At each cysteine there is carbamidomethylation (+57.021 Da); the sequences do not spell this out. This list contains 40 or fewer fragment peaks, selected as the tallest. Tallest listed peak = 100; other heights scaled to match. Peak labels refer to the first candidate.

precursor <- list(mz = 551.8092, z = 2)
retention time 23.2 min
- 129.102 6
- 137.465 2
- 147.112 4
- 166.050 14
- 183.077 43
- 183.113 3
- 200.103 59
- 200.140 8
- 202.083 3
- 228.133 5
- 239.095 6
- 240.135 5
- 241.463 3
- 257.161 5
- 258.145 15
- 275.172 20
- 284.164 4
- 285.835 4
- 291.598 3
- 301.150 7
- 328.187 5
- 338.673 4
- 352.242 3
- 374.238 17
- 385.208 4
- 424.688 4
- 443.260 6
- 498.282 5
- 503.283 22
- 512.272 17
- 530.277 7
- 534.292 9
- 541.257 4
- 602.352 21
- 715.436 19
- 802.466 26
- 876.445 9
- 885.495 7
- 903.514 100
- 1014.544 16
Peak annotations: {"y1-18": 129.102, "y1": 147.112, "b2-17": 183.077, "b2": 200.103, "int VQ-28": 200.140, "int VQ": 228.133, "y2-18": 257.161, "y2-17": 258.145, "y2": 275.172, "b3": 301.150, "int VEV": 328.187, "y3": 374.238, "y8-18^2": 443.260, "y4": 503.283, "y5": 602.352, "y6": 715.436, "y7": 802.466, "y8": 903.514, "y9-17": 1014.544}
Plausible peptides:
#1 AQTSLVEVQK: very strong
PTMs: none | Precursor error: +0.8 ppm | Intensity explained: 77% | Cleavages seen: 8 of 9 | Protein: Testis-expressed protein 13A (TEX13A, Q9BXU3) | Location: 132-141 | Species: Homo sapiens | Order not shown by the fragments: A1-Q2

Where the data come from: Material from Homo sapiens was analysed. MS2 fragmentation method: HCD.